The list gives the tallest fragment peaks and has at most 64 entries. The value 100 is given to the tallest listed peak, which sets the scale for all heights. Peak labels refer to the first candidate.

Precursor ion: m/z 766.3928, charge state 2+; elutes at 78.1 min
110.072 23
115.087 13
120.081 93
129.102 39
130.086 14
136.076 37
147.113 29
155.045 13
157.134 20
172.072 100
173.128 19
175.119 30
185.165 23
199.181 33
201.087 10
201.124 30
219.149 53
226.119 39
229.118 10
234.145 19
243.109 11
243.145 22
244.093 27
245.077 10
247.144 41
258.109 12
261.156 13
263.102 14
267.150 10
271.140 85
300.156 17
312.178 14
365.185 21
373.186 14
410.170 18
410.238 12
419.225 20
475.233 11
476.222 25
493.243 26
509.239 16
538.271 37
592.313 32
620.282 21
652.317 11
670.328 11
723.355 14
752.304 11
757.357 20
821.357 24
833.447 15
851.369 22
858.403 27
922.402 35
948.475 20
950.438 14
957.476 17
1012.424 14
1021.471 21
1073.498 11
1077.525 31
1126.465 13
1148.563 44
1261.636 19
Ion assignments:
147.113	y1 +K
234.145	y2 +S
365.185	y3 +M
493.243	y4 +Q
592.313	y5 +V
833.447	y7 +QI
948.475	y8 +D
1077.525	y9 +E
1148.563	y10 +A
1261.636	y11 +L
172.072	b2 +GN
271.140	b3 +V
129.102	y1-H2O
130.086	y1-NH3
475.233	y4-H2O
476.222	y4-NH3
155.045	b2-NH3
243.145	a3
Leading candidate: GNVLAEDQIVQMSK - almost certain, 99%
Calculated mass: 1530.7712 Da
Share of listed intensity explained: 36%
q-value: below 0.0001
Source protein: Vacuolar-sorting protein SNF8 (snf8, A0A8P4K1J8)
Species: Dicentrarchus labrax
Residues the ladder does not order: G1-N2, Q8-I9

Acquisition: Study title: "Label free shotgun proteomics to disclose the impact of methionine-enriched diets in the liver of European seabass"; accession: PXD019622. Sample organism: Dicentrarchus labrax. Sample details: material: liver; time: 85 days of feeding. The peptides come from proteins digested with trypsin. Instrument used: Q Exactive.